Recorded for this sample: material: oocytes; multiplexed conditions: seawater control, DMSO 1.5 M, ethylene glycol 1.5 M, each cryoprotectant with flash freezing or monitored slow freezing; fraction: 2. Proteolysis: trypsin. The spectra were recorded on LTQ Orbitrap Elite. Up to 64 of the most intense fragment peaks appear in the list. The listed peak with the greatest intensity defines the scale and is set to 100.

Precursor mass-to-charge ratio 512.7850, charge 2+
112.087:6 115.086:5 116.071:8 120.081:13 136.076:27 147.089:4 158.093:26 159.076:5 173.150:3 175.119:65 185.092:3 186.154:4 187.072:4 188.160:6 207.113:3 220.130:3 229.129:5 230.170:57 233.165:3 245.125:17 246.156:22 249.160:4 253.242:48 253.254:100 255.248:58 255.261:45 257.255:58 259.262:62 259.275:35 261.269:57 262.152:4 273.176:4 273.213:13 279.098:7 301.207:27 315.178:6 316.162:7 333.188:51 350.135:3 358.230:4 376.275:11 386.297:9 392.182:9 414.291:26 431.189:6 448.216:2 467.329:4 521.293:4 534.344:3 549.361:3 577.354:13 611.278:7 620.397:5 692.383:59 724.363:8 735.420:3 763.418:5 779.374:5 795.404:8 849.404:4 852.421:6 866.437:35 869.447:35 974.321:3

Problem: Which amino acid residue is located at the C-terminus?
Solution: R, that is, arginine.

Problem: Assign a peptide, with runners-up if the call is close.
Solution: [+229.1629]-AIYDASR (highly likely, 95%); alternatively [+229.1629]-ALYDASR (less likely, 5%)
Leucine and isoleucine cannot be told apart here.

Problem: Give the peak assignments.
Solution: R-NH3 immonium = 112.087, Y immonium = 136.076, y1-NH3 = 158.093, y1 = 175.119, intact tag = 230.170, y2-NH3 = 245.125, y2 = 262.152, a1 = 273.213, b1 = 301.207, y3-H2O = 315.178, y3-NH3 = 316.162, y3 = 333.188, internal-YDA = 350.135, a2 = 386.297, internal-IYD = 392.182, b2 = 414.291, y4-NH3 = 431.189, y4 = 448.216, a3 = 549.361, b3 = 577.354, y5 = 611.278, b4 = 692.383, y6 = 724.363, a5 = 735.420, b5 = 763.418

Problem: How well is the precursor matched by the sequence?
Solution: Theoretical m/z 512.7849; mass error +0.2 ppm.

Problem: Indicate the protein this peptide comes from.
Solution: Nucleolar protein 56 (AM593_02179, A0A3L5TU74), residues 183 to 189; it is shared, with other genes numbering 1.

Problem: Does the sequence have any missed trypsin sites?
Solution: No missed cleavages.